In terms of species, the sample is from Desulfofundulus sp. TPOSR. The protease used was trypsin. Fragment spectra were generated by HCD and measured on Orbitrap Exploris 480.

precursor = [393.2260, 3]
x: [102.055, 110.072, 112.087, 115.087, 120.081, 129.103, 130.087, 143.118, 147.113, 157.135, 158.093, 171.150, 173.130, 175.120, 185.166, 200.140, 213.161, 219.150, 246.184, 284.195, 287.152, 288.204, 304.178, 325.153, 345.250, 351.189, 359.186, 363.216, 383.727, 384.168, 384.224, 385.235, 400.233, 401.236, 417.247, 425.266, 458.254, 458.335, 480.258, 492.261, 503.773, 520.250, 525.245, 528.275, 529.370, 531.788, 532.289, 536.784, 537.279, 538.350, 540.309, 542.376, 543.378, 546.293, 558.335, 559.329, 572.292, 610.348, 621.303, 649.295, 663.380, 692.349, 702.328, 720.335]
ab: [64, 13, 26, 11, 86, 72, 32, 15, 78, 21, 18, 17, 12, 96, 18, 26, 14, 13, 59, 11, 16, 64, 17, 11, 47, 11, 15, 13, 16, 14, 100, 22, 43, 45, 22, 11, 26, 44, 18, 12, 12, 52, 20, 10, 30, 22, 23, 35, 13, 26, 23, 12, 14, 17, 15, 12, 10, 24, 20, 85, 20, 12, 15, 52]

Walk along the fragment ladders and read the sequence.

The precursor at m/z 393.2260, charge 3+, has a neutral mass of 1176.656 Da.

y series | from C-terminus | start H2O + H+ (19.018):
y1 147.113: +128.095 = K
y2 246.184: +99.071 = V
y3 345.250: +99.066 = V
y4 458.335: +113.085 = L/I
y5 529.370: +71.035 = A
From the last y ion up to MH+: 648.29 = a gap, left open

Beginning at a proton (1.007), read the b ions from the N-terminus:
b2 304.178: +303.171 = a mass that would fit F + R
b4 520.250: +216.072 = a mass that would fit D + T, or E + S
b5 649.295: +129.045 = E
b6 720.335: +71.040 = A

From these steps alone: (303.171 Da)(216.072 Da)EALVVK. Any L could be I.

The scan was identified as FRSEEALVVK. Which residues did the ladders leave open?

303.171 Da is FR, whose residues add up to 303.170.
216.072 Da is SE, whose residues add up to 216.075.
The whole peptide comes to 1176.650 Da, against 1176.656 measured.

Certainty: confident
Marked peaks: imm E = 102.055, imm R-NH3 = 112.087, imm F = 120.081, y1-H2O = 129.103, y1-NH3 = 130.087, y1 = 147.113, y3 2+ = 173.130, y2 = 246.184, internal ALV = 284.195, b2-NH3 = 287.152, b2 = 304.178, b5 2+ = 325.153, y3 = 345.250, a3 = 363.216, y4 = 458.335, a4 = 492.261, b4 = 520.250, y5 = 529.370, a5 = 621.303, b5 = 649.295, b6-H2O = 702.328, b6 = 720.335